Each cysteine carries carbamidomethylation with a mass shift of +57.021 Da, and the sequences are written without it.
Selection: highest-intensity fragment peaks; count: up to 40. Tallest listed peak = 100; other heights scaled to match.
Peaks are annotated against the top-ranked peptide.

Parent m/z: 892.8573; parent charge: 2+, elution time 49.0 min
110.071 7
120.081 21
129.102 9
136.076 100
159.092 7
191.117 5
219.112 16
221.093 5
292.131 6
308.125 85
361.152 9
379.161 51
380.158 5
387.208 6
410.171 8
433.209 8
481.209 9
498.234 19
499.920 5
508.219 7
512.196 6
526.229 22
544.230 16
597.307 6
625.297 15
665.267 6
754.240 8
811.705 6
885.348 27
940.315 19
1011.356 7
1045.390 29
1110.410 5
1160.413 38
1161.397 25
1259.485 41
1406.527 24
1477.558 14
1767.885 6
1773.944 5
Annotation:
221.09	y2 +AM
544.23	y4 +HW
885.35	y7 +PDE
1045.39	y8 +C
1160.41	y9 +D
1259.49	y10 +V
1406.53	y11 +F
308.13	b3 +SGY
379.16	b4 +A
526.23	b5 +F
625.30	b6 +V
361.15	b4-H2O
508.22	b5-H2O
498.23	a5
191.12	internal AF-CO
219.11	internal AF
292.13	internal GYA
433.21	internal AFVD
665.27	internal PDEHW
110.07	H immonium
120.08	F immonium
136.08	Y immonium
159.09	W immonium
Sequences that fit: {"SGYAFVDCPDEHWAM": "99%"}
Modified residues: only the fixed ones
Formula: C79H105N19O25S2
Theoretical neutral mass: 1783.6970 Da
Mass error: +1.7 ppm
Share of listed intensity explained: 79%
Cleavages seen: 8 of 14
Protein match: Insulin-like growth factor 2 mRNA-binding protein 1 (IGF2BP1, Q9NZI8)
Residues the ladder does not order: S1-Y3, P9-E11, H12-W13, A14-M15

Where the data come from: Sample origin: Homo sapiens. The sample: strain: HEK293T; medium: DMEM with 10% fetal calf serum and 2 mM glutamine; method: Q Exactive, HCD, label-free. Fragmentation mode: HCD.